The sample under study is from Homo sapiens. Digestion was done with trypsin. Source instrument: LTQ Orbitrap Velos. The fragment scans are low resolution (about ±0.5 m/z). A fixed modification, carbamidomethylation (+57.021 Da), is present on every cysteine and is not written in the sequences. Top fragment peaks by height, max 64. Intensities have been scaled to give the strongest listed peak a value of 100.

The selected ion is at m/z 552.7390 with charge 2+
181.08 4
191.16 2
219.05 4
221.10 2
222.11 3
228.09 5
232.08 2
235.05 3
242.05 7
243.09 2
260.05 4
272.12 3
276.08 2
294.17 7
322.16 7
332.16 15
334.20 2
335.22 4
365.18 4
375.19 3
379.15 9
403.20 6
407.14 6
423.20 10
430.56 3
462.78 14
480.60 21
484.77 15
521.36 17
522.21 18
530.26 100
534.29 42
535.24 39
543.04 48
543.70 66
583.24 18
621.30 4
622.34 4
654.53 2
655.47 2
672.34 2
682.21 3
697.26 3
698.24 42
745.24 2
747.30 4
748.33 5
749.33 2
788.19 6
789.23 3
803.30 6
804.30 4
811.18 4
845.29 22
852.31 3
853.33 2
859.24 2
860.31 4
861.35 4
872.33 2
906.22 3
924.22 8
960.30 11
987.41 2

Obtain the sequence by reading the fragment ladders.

For precursor m/z 552.7390 and charge 2+: neutral mass 1103.463 Da.

Stepping through the y ions from the C-terminus, beginning from water plus a proton (19.018):
y? 181.08: +162.06 = residues left unassigned
y? 294.17: +113.09 = L/I
y? 423.20: +129.03 = E
y? 583.24: +160.04 = C(+57.02)
y? 698.24: +115.00 = D
y? 845.29: +147.05 = F
y? 960.30: +115.01 = D
MH+ - last y ion: 144.17 = a gap consistent with G + S

Starting from a proton (1.007), the b series reads from the N-terminus:
b? 260.05: +259.04 = a gap consistent with C(+57.02) + V, or K/Q + M
b? 407.14: +147.09 = F
b? 522.21: +115.07 = D
b? 682.21: +160.00 = C(+57.02)
b? 811.18: +128.97 = E
b? 924.22: +113.04 = L/I
Step from the last b ion to MH+ less water: 162.24 = residues left unassigned

These steps get as far as <144.17>DFDCEL<162.06>, leaving the gaps open. Leu and Ile weigh the same, so both are written L.

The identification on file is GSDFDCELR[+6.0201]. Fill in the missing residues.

144.17 Da is GS, whose residues add up to 144.053.
162.06 Da is R[+6.0201], whose residues add up to 162.121.
Total: 1103.465 Da calculated, 1103.463 Da from the precursor.

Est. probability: 99%
Matched peaks:
181.08 → y1+
232.08 → a3+
242.05 → b3-H2O+
260.05 → b3+
276.08 → y2-H2O+
294.17 → y2+
379.15 → a4+
407.14 → b4+
423.20 → y3+
480.60 → y7++
522.21 → b5+
543.70 → p-H2O++
583.24 → y4+
682.21 → b6+
698.24 → y5+
811.18 → b7+
845.29 → y6+
906.22 → b8-H2O+
924.22 → b8+
960.30 → y7+